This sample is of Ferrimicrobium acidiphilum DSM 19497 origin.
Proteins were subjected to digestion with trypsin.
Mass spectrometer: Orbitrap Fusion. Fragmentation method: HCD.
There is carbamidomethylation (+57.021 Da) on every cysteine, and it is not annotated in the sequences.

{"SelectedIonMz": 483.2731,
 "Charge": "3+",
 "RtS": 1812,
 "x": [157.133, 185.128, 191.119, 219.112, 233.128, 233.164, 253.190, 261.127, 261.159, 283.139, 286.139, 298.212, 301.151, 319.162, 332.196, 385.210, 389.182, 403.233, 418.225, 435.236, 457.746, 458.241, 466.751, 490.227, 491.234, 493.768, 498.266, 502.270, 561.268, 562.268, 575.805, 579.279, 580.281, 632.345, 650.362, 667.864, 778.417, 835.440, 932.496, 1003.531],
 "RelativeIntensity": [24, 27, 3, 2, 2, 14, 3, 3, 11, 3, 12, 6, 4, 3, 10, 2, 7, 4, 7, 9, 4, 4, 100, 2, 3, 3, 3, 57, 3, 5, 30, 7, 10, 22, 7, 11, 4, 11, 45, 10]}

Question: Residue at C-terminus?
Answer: Arginine, symbol R.

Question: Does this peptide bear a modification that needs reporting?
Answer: None to report.

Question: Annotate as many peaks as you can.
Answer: 435.236 y3, 650.362 y5, 778.417 y6, 835.440 y7, 418.225 y7^2, 932.496 y8, 466.751 y8^2, 1003.531 y9, 502.270 y9^2, 575.805 y10^2, 632.345 y11^2, 667.864 y12^2, 185.128 b2, 298.212 b3, 457.746 y8-18^2, 458.241 y8-17^2, 157.133 a2, 191.119 FA-28 internal, 219.112 FA internal, 233.164 LF-28 internal, 261.159 LF internal, 283.139 PGQ internal, 332.196 ALF internal, 403.233 ALFA internal, 498.266 PGQSK internal

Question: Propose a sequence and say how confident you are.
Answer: LALFAPGQSKPYR - almost certain

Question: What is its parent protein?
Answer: Ycf48-like protein (FEAC_23920, A0A0D8FUA9), residues 349 to 361.

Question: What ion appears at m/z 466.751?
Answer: m/z 466.751 represents y8^2, namely the last 8 residues (PGQSKPYR), charge 2+.

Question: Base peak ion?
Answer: The peak at m/z 466.751 is assigned to y8^2, which represents the last 8 residues (PGQSKPYR), charge 2+.

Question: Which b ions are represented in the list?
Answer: b2 and b3.